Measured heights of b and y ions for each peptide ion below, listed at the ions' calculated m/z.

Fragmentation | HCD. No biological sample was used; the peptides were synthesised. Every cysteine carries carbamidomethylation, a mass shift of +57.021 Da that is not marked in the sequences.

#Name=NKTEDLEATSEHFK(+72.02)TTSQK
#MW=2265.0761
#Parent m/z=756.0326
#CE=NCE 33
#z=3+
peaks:
> 1012.48 -- 100 (y17 2+)
> 243.15 -- 72 (b2)
> 911.48 -- 61 (y7)
> 147.11 -- 54 (y1)
> 764.41 -- 51 (y6)
> 1048.54 -- 48 (y8)
> 961.95 -- 42 (y16 2+)
> 564.30 -- 39 (y5)
> 1365.66 -- 38 (y11)
> 718.85 -- 34 (y12 2+)
> 344.19 -- 33 (b3)
> 1264.62 -- 33 (y10)
> 783.38 -- 32 (y13 2+)
> 524.77 -- 30 (y8 2+)
> 897.43 -- 29 (y15 2+)
> 1436.70 -- 28 (y12)
> 839.92 -- 26 (y14 2+)
> 362.20 -- 24 (y3)
> 463.25 -- 23 (y4)
> 588.26 -- 22 (b5)
> 683.34 -- 20 (y11 2+)
> 1177.58 -- 20 (y9)
> 952.95 -- 19 (b16 2+)
> 1565.74 -- 16 (y13)
> 275.17 -- 15 (y2)
> 830.39 -- 14 (b7)
> 632.81 -- 13 (y10 2+)
> 902.42 -- 12 (b15 2+)
> 701.35 -- 9 (b6)
> 1002.47 -- 8 (b9)
> 181.61 -- 8 (y3 2+)
> 678.31 -- 8 (b12 2+)
$$$$

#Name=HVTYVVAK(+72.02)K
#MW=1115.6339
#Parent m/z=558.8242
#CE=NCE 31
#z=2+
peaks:
> 147.11 -- 100 (y1)
> 237.13 -- 57 (b2)
> 880.51 -- 46 (y7)
> 347.23 -- 41 (y2)
> 600.31 -- 22 (b5)
> 979.58 -- 18 (y8)
> 517.33 -- 14 (y4)
> 770.42 -- 14 (b7)
> 699.38 -- 13 (b6)
> 418.27 -- 12 (y3)
> 501.25 -- 10 (b4)
> 616.40 -- 8 (y5)
> 779.47 -- 6 (y6)
> 338.18 -- 6 (b3)
$$$$

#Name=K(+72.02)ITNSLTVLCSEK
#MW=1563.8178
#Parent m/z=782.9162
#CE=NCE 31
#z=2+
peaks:
> 314.21 -- 100 (b2)
> 415.26 -- 73 (b3)
> 1251.62 -- 41 (y11)
> 363.19 -- 39 (y3)
> 147.11 -- 31 (y1)
> 616.33 -- 21 (b5)
> 276.16 -- 16 (y2)
> 529.30 -- 8 (b4)
> 729.41 -- 6 (b6)
> 830.46 -- 4 (b7)
> 682.86 -- 3 (y12 2+)
> 601.83 -- 3 (b10 2+)
> 518.77 -- 2 (y9 2+)
> 475.25 -- 1 (y8 2+)
> 636.30 -- 1 (y5)
> 1036.53 -- 1 (y9)
> 709.86 -- 1 (b12 2+)
$$$$

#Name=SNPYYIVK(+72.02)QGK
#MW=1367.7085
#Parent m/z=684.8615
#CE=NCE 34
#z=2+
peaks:
> 907.52 -- 100 (y7)
> 631.38 -- 60 (y5)
> 744.46 -- 60 (y6)
> 532.31 -- 60 (y4)
> 202.08 -- 42 (b2)
> 1070.59 -- 37 (y8)
> 332.19 -- 30 (y3)
> 1167.64 -- 29 (y9)
> 584.32 -- 19 (y9 2+)
> 299.14 -- 12 (b3)
> 204.13 -- 11 (y2)
> 147.11 -- 6 (y1)
> 462.20 -- 5 (b4)
> 625.26 -- 2 (b5)
> 738.35 -- 1 (b6)
> 535.80 -- 1 (y8 2+)
> 1037.53 -- 1 (b8)
$$$$

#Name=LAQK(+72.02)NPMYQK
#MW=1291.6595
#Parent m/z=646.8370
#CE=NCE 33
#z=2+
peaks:
> 666.33 -- 100 (y5)
> 780.37 -- 58 (y6)
> 980.49 -- 43 (y7)
> 438.23 -- 42 (y3)
> 185.13 -- 25 (b2)
> 147.11 -- 23 (y1)
> 275.17 -- 18 (y2)
> 313.19 -- 17 (b3)
> 1108.55 -- 14 (y8)
> 1179.58 -- 13 (y9)
> 569.28 -- 10 (y4)
> 513.30 -- 9 (b4)
> 627.35 -- 6 (b5)
> 554.78 -- 4 (y8 2+)
> 490.75 -- 2 (y7 2+)
> 855.44 -- 2 (b7)
> 724.40 -- 2 (b6)
$$$$

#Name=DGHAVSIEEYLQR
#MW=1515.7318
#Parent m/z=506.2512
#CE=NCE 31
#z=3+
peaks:
> 175.12 -- 100 (y1)
> 708.37 -- 79 (y5)
> 416.26 -- 61 (y3)
> 567.25 -- 54 (b6)
> 303.18 -- 52 (y2)
> 579.32 -- 47 (y4)
> 381.15 -- 44 (b4)
> 480.22 -- 37 (b5)
> 837.41 -- 27 (y6)
> 680.34 -- 23 (b7)
> 310.11 -- 22 (b3)
> 405.19 -- 21 (b8 2+)
> 809.38 -- 21 (b8)
> 938.42 -- 15 (b9)
> 469.71 -- 7 (b9 2+)
> 290.17 -- 6 (y4 2+)
> 701.36 -- 5 (y12 2+)
> 173.06 -- 4 (b2)
> 208.63 -- 2 (y3 2+)
> 354.69 -- 2 (y5 2+)
> 1101.48 -- 2 (b10)
$$$$

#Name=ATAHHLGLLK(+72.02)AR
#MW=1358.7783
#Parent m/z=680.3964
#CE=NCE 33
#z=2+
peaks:
> 979.60 -- 100 (y8)
> 729.46 -- 96 (y6)
> 842.55 -- 91 (y7)
> 175.12 -- 45 (y1)
> 558.84 -- 36 (y9 2+)
> 381.19 -- 31 (b4)
> 490.31 -- 27 (y8 2+)
> 518.25 -- 26 (b5)
> 631.33 -- 17 (b6)
> 246.16 -- 9 (y2)
> 1116.66 -- 8 (y9)
> 446.27 -- 8 (y3)
> 644.88 -- 8 (y11 2+)
> 688.35 -- 6 (b7)
> 594.35 -- 6 (y10 2+)
> 672.44 -- 6 (y5)
> 801.44 -- 4 (b8)
> 173.09 -- 4 (b2)
> 1185.67 -- 4 (b11)
> 244.13 -- 3 (b3)
$$$$

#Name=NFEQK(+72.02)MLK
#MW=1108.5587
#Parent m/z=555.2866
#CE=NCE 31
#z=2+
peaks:
> 848.45 -- 100 (y6)
> 147.11 -- 59 (y1)
> 719.41 -- 37 (y5)
> 262.12 -- 36 (b2)
> 591.35 -- 32 (y4)
> 260.20 -- 28 (y2)
> 391.24 -- 28 (y3)
> 391.16 -- 18 (b3)
> 995.52 -- 7 (y7)
> 360.17 -- 4 (b5 2+)
> 719.34 -- 4 (b5)
> 519.22 -- 4 (b4)
> 424.73 -- 4 (y6 2+)
> 498.27 -- 3 (y7 2+)
> 850.38 -- 2 (b6)
> 482.23 -- 1 (b7 2+)
> 963.46 -- 1 (b7)
$$$$

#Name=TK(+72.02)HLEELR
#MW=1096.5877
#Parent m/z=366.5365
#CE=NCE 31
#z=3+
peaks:
> 288.20 -- 100 (y2)
> 175.12 -- 90 (y1)
> 546.29 -- 24 (y4)
> 417.25 -- 16 (y3)
> 439.23 -- 16 (b3)
> 498.78 -- 14 (y7 2+)
> 659.37 -- 12 (y5)
> 341.18 -- 8 (b5 2+)
> 398.72 -- 7 (y6 2+)
> 552.31 -- 4 (b4)
> 220.12 -- 3 (b3 2+)
> 302.17 -- 3 (b2)
> 330.19 -- 2 (y5 2+)
> 405.70 -- 1 (b6 2+)
> 273.65 -- 1 (y4 2+)
> 681.36 -- 1 (b5)
> 796.43 -- 1 (y6)
> 810.40 -- 1 (b6)
$$$$

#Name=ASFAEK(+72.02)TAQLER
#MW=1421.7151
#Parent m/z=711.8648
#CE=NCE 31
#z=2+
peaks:
> 717.39 -- 100 (y6)
> 917.51 -- 76 (y7)
> 1046.55 -- 72 (y8)
> 175.12 -- 63 (y1)
> 616.34 -- 55 (y5)
> 1117.58 -- 50 (y9)
> 417.25 -- 39 (y3)
> 306.14 -- 33 (b3)
> 545.30 -- 25 (y4)
> 304.16 -- 22 (y2)
> 377.18 -- 18 (b4)
> 459.26 -- 12 (y7 2+)
> 506.22 -- 12 (b5)
> 159.08 -- 10 (b2)
> 1264.65 -- 9 (y10)
> 559.30 -- 7 (y9 2+)
> 878.43 -- 5 (b8)
> 1119.57 -- 5 (b10)
> 807.39 -- 4 (b7)
> 676.35 -- 4 (y11 2+)
> 706.34 -- 4 (b6)
> 523.78 -- 2 (y8 2+)
> 560.29 -- 2 (b10 2+)
> 1006.48 -- 1 (b9)
> 632.83 -- 1 (y10 2+)
$$$$

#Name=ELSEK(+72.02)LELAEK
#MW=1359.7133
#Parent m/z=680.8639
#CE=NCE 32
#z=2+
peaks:
> 702.40 -- 100 (y6)
> 243.13 -- 80 (b2)
> 902.52 -- 79 (y7)
> 147.11 -- 67 (y1)
> 1118.59 -- 57 (y9)
> 347.19 -- 52 (y3)
> 460.28 -- 47 (y4)
> 589.32 -- 46 (y5)
> 330.17 -- 41 (b3)
> 276.16 -- 29 (y2)
> 451.23 -- 26 (b7 2+)
> 659.32 -- 21 (b5)
> 1031.56 -- 16 (y8)
> 451.76 -- 14 (y7 2+)
> 772.41 -- 7 (b6)
> 1214.62 -- 3 (b10)
> 559.80 -- 3 (y9 2+)
> 1014.54 -- 2 (b8)
> 516.28 -- 1 (y8 2+)
> 616.34 -- 1 (y10 2+)
> 1231.68 -- 1 (y10)
$$$$